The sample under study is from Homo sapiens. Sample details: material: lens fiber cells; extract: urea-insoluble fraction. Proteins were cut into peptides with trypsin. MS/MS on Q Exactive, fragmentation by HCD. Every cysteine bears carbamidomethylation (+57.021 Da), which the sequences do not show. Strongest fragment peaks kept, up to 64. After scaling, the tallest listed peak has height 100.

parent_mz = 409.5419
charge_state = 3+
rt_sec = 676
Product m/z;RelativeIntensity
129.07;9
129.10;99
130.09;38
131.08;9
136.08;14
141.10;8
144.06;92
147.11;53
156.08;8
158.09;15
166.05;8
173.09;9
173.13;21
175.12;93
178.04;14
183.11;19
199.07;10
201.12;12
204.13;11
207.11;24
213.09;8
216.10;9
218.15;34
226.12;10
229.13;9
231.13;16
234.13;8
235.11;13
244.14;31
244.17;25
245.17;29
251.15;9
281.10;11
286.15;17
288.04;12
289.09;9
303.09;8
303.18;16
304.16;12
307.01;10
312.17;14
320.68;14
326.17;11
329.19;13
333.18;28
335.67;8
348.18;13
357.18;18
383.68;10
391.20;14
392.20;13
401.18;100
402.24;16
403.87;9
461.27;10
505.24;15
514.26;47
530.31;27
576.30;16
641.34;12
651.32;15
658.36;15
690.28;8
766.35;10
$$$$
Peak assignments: y1 at 147.11 | y2 at 218.15 | y3 at 333.18 | y4 at 461.27 | y5 at 576.30 | y6²⁺ at 357.18 | b2 at 286.15 | b3 at 401.18 | b4 at 514.26 | b5 at 651.32 | b5²⁺ at 326.17 | b6 at 766.35 | b6²⁺ at 383.68 | b8²⁺ at 505.24 | y1-H2O at 129.10 | y1-NH3 at 130.09 | y2-NH3 at 201.12 | y6-H2O²⁺ at 348.18 | precursor-NH3³⁺ at 403.87
Top hit: REDIHDKN(deam)AK, 99%
Modified residues: deamidation on N8
Precursor error: -1.0 ppm
Bonds covered: 8 of 9
Neutral mass: 1225.604 Da
Order not shown by the fragments: R1-E2